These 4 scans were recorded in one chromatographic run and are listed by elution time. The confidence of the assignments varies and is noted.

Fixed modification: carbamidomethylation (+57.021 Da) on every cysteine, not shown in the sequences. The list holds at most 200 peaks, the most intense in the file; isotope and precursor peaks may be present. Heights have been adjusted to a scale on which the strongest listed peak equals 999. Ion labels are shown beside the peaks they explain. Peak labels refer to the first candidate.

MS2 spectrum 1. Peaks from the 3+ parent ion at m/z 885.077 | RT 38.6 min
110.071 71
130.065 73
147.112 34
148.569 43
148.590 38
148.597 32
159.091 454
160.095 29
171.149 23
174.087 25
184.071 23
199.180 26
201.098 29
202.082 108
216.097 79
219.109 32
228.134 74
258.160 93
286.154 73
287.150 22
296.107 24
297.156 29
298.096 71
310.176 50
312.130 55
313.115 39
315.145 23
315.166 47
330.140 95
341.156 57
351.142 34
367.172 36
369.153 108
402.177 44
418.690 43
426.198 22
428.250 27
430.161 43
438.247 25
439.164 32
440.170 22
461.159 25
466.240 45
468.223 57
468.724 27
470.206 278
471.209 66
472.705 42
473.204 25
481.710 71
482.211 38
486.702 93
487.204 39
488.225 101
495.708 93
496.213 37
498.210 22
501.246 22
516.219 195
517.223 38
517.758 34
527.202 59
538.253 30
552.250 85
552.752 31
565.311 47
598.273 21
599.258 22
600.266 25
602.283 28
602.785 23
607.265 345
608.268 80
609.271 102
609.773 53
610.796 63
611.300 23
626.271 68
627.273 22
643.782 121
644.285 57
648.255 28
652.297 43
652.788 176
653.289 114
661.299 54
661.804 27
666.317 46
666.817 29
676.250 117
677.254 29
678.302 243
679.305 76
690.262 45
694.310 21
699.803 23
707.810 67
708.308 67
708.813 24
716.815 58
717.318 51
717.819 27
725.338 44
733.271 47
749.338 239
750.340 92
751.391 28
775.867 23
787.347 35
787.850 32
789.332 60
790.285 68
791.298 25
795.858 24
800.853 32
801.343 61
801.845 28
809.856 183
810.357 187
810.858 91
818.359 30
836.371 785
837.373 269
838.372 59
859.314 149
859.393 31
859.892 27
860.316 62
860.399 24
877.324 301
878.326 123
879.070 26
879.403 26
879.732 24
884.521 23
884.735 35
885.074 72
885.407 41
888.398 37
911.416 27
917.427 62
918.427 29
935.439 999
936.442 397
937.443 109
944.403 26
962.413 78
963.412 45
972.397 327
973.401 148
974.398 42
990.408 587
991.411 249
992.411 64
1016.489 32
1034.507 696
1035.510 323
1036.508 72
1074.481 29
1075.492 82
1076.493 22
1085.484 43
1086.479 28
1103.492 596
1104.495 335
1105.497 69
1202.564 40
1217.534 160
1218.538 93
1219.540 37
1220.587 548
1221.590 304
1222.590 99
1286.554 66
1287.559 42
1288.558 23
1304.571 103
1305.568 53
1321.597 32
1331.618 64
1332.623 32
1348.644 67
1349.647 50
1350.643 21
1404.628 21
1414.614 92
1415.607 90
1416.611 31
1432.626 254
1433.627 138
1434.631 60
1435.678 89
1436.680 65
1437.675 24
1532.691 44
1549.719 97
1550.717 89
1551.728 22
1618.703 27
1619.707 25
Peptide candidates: no confident match

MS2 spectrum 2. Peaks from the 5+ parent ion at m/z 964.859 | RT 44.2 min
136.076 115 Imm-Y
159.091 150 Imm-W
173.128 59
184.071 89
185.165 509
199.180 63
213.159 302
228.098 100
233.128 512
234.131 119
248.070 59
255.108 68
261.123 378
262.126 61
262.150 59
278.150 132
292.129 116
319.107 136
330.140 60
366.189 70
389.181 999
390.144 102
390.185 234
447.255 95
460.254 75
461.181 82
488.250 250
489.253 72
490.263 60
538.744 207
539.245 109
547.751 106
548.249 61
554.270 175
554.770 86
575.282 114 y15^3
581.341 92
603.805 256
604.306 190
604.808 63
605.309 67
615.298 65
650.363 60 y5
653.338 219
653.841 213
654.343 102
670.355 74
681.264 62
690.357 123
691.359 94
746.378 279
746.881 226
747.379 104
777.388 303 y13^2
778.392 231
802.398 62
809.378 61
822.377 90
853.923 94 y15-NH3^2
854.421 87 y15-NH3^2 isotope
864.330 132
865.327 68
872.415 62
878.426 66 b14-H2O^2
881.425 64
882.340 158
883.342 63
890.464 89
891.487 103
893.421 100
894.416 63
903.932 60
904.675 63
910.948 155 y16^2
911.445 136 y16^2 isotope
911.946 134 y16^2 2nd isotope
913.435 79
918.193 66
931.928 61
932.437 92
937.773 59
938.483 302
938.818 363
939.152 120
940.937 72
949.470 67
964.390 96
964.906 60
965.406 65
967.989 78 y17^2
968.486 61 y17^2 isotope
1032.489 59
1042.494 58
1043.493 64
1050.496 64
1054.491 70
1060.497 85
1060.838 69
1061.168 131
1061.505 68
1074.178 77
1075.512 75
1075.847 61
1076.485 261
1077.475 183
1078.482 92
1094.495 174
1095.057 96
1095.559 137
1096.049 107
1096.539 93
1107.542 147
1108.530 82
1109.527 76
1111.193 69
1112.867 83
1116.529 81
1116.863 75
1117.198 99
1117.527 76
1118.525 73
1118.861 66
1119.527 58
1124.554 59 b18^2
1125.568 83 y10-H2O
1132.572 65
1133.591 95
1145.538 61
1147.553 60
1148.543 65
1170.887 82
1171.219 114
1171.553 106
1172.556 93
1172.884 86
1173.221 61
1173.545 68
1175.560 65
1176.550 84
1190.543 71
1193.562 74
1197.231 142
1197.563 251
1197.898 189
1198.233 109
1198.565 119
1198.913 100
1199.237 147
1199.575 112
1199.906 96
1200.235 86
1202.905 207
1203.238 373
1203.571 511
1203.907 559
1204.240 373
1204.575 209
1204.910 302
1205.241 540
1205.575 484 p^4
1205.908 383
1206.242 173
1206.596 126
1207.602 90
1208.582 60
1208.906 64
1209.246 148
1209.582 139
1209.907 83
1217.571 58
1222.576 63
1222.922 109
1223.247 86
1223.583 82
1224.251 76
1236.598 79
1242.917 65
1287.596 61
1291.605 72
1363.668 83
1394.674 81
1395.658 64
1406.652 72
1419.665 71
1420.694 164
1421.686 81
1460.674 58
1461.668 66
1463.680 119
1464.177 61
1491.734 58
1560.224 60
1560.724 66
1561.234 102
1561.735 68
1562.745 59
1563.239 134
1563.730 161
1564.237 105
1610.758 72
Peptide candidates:
- WQMLIGKTWTDFEHMETIEKGYCNPGIHLCSVGSYTINFR via the M+1 peak	55%

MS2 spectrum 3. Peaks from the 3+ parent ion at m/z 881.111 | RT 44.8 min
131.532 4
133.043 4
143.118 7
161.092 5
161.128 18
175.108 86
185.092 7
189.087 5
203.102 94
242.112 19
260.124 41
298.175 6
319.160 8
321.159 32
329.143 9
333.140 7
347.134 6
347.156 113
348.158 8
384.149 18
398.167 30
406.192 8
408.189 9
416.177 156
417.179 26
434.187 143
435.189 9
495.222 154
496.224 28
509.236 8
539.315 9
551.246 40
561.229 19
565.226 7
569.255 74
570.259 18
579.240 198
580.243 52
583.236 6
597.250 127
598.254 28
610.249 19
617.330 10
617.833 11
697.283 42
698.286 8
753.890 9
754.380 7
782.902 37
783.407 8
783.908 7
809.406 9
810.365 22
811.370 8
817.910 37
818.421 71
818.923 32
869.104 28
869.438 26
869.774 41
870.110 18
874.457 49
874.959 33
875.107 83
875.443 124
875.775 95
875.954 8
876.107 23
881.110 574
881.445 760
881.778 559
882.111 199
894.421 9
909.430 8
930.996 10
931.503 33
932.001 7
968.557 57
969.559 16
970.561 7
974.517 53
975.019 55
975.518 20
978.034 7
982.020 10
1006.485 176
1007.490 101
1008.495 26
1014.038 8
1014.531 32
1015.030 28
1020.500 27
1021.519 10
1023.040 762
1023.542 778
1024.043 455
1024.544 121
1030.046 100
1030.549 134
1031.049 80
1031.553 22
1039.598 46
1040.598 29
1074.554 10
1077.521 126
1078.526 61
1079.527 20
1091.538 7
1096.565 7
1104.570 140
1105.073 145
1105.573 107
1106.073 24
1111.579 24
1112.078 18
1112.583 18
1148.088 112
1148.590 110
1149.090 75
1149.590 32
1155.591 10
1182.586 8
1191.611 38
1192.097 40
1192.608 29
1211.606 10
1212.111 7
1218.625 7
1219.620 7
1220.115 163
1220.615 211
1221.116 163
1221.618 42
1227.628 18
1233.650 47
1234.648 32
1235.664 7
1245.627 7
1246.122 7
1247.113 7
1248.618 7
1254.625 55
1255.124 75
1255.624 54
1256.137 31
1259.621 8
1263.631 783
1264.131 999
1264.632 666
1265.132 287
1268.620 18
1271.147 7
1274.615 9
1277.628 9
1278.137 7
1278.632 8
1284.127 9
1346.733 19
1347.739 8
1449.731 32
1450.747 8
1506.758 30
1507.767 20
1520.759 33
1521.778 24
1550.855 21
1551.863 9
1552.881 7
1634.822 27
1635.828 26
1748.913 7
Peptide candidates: unknown

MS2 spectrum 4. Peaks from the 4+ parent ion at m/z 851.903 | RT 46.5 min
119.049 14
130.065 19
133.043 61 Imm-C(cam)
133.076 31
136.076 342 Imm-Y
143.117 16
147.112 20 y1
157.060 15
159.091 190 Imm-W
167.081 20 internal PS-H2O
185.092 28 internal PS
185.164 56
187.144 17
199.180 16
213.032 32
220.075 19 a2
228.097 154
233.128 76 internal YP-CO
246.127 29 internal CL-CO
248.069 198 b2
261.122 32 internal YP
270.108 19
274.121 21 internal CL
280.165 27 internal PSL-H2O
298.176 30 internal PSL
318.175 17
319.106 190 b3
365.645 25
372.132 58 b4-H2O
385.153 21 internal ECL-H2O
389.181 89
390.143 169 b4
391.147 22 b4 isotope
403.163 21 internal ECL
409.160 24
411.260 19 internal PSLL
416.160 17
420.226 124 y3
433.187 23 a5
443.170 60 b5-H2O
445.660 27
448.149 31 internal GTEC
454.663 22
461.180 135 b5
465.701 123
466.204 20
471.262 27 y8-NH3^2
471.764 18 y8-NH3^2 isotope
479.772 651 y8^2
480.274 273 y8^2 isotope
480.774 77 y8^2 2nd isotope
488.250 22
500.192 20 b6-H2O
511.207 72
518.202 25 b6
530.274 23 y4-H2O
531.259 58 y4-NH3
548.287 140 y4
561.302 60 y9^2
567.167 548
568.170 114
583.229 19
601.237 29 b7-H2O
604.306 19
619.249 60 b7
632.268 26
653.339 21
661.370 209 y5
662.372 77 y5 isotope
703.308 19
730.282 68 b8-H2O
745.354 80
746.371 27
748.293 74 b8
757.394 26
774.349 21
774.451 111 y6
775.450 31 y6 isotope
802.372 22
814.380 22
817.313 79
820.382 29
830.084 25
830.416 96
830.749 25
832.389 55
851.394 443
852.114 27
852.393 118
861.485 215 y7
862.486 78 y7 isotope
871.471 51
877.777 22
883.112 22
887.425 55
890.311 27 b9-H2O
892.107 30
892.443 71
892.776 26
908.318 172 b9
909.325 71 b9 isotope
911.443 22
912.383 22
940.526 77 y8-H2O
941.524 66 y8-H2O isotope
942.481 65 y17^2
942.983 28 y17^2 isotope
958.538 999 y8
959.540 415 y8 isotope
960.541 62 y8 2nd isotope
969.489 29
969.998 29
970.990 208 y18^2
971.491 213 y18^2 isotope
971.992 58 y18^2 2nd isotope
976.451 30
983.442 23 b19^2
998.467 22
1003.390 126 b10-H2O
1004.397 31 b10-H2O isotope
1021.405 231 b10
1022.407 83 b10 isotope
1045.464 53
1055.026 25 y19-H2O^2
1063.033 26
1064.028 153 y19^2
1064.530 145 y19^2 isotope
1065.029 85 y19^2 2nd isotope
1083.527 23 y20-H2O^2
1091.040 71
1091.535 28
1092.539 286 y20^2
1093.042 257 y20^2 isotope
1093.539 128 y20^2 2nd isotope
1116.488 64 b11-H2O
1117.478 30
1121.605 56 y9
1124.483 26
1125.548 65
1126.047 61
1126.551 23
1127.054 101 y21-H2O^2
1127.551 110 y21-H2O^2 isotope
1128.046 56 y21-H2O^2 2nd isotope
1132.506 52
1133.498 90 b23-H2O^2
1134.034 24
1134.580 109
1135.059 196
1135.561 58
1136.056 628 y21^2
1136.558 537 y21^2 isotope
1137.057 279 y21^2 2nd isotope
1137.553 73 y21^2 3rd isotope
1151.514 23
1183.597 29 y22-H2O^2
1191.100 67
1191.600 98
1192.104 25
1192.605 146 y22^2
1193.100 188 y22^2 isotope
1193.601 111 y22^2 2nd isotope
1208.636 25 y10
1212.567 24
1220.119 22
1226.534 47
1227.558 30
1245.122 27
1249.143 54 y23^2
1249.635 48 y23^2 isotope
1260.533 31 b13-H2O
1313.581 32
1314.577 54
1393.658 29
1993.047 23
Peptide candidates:
- SCAAAGTECLISGWGNTK[Methyl]SSGSSYPSLLQCLK	80%

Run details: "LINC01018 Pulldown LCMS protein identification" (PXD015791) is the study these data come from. The sample was sourced from Homo sapiens. The sample: strain: humanized TK-NOG mouse; material: liver tissue lysate; treatment: no RNA control pull-down; extract: biotin-RNA pull-down eluate. The proteins had been digested by trypsin. Fragmentation was carried out by HCD, with Orbitrap Fusion Lumos as the instrument.